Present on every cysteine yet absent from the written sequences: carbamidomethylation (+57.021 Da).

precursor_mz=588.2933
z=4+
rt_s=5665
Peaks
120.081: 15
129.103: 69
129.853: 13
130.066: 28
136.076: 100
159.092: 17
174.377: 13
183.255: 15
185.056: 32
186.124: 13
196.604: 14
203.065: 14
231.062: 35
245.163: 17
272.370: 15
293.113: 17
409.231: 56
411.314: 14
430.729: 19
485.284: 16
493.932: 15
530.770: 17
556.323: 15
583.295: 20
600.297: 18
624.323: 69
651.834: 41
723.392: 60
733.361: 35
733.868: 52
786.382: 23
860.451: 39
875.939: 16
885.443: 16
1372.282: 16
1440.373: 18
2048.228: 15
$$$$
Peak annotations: y3 +PRH = 409.231; y5 +SQ = 624.323; y6 +V = 723.392; y7 +H = 860.451; y7(2+) = 430.729; y9(2+) +AE = 530.770; y11(2+) +EL = 651.834; y12(2+) +Y = 733.361; y14(2+) +WV = 875.939; b2 +DD = 231.062; b6 = 600.297; b7 +W = 786.382; b8 +V = 885.443; y3-17(2+) = 196.604; a2 = 203.065; internal-GK = 186.124; internal-YE = 293.113; imm Y = 136.076; imm W = 159.092; y12(2+) M+1 = 733.868
Peptide call: DDAGKIWVYELAEHVSQPRH
Estimated confidence: 99%
PTMs: none | Molecular formula: C105H156N30O32 | Calculated mass: 2349.1502 Da | Intensity explained: 66% | Cleavages seen: 10 of 19 | From protein: Cytoplasmic dynein 1 intermediate chain isoform X1 (LOC113501446, A0A7E5WDY2) | Protein positions: 623-642 | Organism: Trichoplusia ni | Observed mass: 2349.144 Da | Order not fixed by the main ion series: A3-I6, E10-L11, A12-E13, S16-Q17, P18-H20

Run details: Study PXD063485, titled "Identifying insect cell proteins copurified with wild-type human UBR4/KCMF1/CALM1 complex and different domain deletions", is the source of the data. organism=Trichoplusia ni. Human UBR4/KCMF1/CALM1 E4 ubiquitin ligase complexes (wild type and deletions of the KCMF1 ZZ-DZB domain, the UBR4 BS2 domain or the UBR4 UBL domain) were purified from insect cells. LC-MS identified insect proteins that copurify with the complexes, looking for proteins lost on domain deletion. Digests with three proteases were used to map the native N-termini of the copurified proteins. Each run is a combined search result covering several complex variants. Cleavage enzyme: Asp-N. MS/MS on Orbitrap Exploris 480, fragmentation by HCD.